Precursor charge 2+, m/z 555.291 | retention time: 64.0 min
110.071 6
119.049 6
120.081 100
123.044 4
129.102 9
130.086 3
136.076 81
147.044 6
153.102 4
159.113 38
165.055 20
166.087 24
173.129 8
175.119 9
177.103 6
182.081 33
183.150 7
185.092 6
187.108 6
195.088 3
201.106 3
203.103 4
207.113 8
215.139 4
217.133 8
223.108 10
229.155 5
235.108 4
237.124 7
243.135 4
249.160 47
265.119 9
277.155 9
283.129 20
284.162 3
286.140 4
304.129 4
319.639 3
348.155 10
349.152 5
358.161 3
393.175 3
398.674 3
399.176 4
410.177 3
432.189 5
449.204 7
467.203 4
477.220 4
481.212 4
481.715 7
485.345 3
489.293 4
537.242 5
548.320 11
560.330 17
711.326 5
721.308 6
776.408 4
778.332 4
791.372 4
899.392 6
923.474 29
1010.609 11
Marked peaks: 120.081 [F immonium], 159.113 [a2], 175.119 [y1], 187.108 [b2], 489.293 [y3], 560.330 [y4], 776.408 [y6], 923.474 [y7]
Best candidate: SVFSEAWKR (confidence 0.95)
Modified residues: none; Formula: C51H76N14O14; Share of listed intensity explained: 29%; Backbone bonds with an ion: 5 of 8; Protein match: Ras-associated and pleckstrin homology domains-containing protein 1 (RAPH1, Q70E73); Protein's organism: Homo sapiens; Observed mass: 1108.567 Da; Order not fixed by the main ion series: S1-V2, S4-E5, W7-K8

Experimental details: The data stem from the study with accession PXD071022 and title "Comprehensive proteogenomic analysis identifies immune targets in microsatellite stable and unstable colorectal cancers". In terms of species, the sample is from Homo sapiens. Experimental condition: material: primary tumor tissue (colon); clinical group: colorectal adenocarcinoma; extract: HLA class I peptides (W6/32 immunoprecipitation). No digest: the peptides were measured without adding a protease. The mass spectrometer was Orbitrap Ascend.